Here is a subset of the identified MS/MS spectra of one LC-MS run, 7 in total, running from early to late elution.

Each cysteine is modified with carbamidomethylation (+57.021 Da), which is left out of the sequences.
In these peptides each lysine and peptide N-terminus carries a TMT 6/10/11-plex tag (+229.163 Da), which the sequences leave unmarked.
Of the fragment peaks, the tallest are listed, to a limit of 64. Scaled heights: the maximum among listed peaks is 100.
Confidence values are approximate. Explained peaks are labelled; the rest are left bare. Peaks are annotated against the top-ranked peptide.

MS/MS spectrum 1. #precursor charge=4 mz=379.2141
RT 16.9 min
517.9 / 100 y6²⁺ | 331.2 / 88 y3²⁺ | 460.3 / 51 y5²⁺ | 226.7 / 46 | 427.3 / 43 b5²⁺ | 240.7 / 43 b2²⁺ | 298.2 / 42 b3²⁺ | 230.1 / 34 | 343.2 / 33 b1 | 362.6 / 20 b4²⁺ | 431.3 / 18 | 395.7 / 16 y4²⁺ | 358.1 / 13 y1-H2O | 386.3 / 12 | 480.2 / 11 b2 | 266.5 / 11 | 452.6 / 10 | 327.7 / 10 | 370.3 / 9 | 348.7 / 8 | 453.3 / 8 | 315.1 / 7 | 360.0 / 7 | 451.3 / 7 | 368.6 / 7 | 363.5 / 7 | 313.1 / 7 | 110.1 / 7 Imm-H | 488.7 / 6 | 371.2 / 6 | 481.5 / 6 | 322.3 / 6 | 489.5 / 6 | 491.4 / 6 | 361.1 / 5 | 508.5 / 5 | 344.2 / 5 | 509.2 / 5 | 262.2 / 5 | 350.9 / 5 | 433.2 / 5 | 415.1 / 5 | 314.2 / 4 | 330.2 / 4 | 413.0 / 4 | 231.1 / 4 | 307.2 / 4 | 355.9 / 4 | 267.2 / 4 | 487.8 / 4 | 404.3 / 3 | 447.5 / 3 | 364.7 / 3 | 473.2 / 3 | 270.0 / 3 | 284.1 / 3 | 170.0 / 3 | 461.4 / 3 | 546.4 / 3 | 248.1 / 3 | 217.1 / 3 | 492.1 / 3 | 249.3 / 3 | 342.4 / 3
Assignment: LHDEEERK
Confidence: 99%

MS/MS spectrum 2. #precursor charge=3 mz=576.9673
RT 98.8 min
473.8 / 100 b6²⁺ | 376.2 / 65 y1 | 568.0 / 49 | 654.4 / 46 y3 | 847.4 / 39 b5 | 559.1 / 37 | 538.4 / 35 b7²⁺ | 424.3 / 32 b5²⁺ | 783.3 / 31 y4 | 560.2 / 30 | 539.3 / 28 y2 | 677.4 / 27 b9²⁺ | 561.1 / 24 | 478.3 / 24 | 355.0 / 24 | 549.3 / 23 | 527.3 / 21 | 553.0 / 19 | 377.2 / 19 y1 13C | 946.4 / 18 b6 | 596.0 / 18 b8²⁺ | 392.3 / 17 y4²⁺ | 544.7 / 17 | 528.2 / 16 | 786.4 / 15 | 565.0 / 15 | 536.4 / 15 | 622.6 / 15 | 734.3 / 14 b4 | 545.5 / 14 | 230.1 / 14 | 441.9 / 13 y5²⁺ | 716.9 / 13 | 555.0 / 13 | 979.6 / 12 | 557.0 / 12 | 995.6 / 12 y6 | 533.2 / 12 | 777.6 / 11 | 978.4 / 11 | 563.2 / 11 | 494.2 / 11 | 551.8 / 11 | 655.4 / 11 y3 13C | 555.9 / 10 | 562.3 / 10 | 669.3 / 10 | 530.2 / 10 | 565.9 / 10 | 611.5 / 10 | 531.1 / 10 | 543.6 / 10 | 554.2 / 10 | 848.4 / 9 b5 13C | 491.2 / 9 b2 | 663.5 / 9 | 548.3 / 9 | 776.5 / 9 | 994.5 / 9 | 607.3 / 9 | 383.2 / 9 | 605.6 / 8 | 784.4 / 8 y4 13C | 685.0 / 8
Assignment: NM(ox)QDLVEDYK
Confidence: 99%

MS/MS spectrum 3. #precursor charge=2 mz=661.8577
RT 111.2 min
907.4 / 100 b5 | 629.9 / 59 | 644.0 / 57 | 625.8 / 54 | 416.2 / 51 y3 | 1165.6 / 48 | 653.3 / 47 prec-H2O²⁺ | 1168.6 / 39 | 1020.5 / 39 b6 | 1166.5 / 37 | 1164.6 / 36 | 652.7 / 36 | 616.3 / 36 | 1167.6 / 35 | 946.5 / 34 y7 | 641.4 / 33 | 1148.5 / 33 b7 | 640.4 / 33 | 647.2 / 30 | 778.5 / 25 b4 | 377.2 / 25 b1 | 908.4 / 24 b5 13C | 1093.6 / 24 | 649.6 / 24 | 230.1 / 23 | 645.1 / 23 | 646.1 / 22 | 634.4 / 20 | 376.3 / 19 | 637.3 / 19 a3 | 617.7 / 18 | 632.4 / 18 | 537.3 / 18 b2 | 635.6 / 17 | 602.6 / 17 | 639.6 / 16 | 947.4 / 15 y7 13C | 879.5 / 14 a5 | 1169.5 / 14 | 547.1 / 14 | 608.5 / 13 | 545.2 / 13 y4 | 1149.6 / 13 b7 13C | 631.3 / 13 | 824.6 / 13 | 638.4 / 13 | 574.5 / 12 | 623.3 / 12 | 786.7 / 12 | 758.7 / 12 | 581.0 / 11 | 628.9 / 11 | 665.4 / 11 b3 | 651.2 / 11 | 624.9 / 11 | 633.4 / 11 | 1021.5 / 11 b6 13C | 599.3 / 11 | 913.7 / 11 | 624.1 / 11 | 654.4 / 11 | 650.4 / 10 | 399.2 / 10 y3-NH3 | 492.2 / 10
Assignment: FCQLEIQR
Confidence: 99%

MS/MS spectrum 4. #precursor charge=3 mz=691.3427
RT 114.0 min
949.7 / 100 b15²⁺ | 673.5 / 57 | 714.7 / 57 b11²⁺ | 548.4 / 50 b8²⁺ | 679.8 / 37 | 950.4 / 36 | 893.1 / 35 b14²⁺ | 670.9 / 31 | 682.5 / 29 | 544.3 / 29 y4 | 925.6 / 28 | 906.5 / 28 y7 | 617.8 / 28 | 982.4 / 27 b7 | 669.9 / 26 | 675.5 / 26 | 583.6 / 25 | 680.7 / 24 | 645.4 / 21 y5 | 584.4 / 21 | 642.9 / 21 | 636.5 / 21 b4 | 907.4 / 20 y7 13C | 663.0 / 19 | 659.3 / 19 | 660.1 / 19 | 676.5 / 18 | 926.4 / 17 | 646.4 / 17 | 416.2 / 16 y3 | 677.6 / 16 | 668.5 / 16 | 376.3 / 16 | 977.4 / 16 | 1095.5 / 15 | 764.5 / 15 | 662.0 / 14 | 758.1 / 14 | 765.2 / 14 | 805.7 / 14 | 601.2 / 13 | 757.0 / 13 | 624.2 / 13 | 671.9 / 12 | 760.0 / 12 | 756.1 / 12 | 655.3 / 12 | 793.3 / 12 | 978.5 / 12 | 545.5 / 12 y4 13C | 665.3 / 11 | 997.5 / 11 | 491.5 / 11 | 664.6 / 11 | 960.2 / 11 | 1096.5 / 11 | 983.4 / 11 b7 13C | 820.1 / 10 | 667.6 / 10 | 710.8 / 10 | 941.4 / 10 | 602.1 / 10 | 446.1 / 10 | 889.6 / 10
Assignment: GTFTDCALANM(ox)TQQIR
Confidence: 90%

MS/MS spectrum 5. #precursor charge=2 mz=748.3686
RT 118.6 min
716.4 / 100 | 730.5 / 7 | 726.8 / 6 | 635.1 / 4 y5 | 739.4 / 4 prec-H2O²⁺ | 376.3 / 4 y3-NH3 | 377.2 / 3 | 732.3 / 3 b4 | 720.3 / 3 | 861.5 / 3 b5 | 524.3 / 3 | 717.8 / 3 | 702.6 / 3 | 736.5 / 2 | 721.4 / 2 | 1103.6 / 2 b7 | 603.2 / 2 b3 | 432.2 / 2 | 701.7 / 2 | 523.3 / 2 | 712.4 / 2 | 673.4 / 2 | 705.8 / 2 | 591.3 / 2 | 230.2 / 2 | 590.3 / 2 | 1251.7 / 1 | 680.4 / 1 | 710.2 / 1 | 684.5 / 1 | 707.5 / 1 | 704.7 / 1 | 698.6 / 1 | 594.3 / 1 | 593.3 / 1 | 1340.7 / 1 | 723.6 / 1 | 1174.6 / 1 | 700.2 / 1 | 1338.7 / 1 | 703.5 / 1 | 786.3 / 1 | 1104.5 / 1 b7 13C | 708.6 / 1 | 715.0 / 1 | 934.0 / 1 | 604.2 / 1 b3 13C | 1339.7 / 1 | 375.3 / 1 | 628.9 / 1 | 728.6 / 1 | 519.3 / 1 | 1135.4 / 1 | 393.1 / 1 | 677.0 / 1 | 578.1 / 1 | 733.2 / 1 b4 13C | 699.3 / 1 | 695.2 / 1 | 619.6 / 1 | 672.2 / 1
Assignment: MLEEELEAM(ox)R
Confidence: 90%

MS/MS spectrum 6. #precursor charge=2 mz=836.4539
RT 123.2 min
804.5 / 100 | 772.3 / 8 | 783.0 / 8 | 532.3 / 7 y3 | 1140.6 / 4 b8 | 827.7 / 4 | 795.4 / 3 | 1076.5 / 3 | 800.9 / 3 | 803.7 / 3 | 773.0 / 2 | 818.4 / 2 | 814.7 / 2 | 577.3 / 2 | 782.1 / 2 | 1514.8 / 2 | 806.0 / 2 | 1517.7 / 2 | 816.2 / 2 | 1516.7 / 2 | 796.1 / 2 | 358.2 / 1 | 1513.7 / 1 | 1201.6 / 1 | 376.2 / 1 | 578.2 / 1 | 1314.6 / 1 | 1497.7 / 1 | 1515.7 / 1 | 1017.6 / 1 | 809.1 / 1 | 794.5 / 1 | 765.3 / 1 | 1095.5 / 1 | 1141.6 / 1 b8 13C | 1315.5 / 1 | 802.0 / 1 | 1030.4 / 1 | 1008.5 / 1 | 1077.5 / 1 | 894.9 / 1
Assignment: TTGFELM(ox)DGVK
Confidence: 90%

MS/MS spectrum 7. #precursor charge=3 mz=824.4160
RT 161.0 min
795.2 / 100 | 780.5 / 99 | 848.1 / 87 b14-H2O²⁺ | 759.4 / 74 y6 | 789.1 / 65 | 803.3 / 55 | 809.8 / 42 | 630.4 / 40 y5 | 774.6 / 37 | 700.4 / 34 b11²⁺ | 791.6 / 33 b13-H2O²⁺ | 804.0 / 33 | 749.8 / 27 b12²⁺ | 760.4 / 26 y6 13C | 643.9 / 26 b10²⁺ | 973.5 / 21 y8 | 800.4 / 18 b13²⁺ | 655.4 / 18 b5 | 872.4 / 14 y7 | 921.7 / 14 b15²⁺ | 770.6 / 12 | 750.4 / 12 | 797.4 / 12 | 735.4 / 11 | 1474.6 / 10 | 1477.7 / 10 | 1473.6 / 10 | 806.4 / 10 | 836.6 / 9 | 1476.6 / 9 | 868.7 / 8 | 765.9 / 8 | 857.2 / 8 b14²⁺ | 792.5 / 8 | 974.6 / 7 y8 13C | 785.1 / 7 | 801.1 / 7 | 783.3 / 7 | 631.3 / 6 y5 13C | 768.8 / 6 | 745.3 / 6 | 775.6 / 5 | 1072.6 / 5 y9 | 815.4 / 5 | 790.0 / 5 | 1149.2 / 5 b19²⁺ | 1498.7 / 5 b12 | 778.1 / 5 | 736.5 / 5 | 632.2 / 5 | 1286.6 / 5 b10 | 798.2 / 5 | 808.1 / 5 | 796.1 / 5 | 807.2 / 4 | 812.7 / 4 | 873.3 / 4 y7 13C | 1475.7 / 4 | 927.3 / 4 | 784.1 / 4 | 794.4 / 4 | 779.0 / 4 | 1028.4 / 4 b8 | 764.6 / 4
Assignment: AAGPEPEM(ox)EELVTIEPVCVR
Confidence: 90%

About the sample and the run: This one is from Mus musculus. Proteins were subjected to digestion with trypsin. Fragment spectra were generated by CID and measured on Orbitrap Fusion Lumos. The fragment scans are low resolution (about ±0.5 m/z).